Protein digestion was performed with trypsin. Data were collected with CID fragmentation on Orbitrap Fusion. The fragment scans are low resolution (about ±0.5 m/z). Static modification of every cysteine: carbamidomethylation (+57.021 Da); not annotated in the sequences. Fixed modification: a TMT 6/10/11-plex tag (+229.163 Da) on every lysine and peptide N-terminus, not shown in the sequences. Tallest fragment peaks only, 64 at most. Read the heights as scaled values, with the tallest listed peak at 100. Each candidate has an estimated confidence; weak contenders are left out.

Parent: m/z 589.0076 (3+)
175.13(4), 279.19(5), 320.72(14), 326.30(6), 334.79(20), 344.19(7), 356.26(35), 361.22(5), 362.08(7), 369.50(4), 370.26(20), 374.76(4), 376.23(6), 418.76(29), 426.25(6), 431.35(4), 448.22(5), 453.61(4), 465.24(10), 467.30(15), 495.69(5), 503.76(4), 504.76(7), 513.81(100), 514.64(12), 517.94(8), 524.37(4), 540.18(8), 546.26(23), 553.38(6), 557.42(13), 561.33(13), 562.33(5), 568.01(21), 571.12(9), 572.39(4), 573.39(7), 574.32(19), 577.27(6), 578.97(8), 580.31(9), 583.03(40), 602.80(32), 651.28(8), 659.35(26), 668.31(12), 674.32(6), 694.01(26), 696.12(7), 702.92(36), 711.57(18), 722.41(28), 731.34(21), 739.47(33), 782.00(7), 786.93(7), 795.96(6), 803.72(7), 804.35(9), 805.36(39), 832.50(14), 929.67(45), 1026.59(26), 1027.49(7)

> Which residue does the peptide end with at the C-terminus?
Residue: arginine (R).

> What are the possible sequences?
RGPQAPPTGIISWR
Match confidence: confident

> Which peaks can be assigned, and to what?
[(175.13, "y1"), (334.79, "b4^2"), (344.19, "y2-NH3"), (361.22, "y2"), (370.26, "b5^2"), (418.76, "b6^2"), (426.25, "b2-NH3"), (448.22, "y3"), (465.24, "y8^2"), (467.30, "b7^2"), (504.76, "y9-H2O^2"), (513.81, "y9^2"), (517.94, "b8^2"), (546.26, "b9^2"), (561.33, "y4"), (562.33, "y4 M+1"), (583.03, "p-H2O^3"), (602.80, "b10^2"), (659.35, "b11^2"), (668.31, "b4"), (674.32, "y5"), (694.01, "b12-H2O^2"), (702.92, "b12^2"), (722.41, "b5-NH3"), (731.34, "y6"), (739.47, "b5"), (786.93, "b13-H2O^2"), (795.96, "b13^2"), (832.50, "y7"), (929.67, "y8"), (1026.59, "y9"), (1027.49, "y9 M+1")]

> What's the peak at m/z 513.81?
For m/z 513.81, the assignment is y9^2: the last 9 residues (PPTGIISWR), charge 2+.

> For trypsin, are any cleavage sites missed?
Uncut after R1; total 1.

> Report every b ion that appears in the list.
b4, b5, b6, b7, b8, b9, b10, b11, b12 and b13.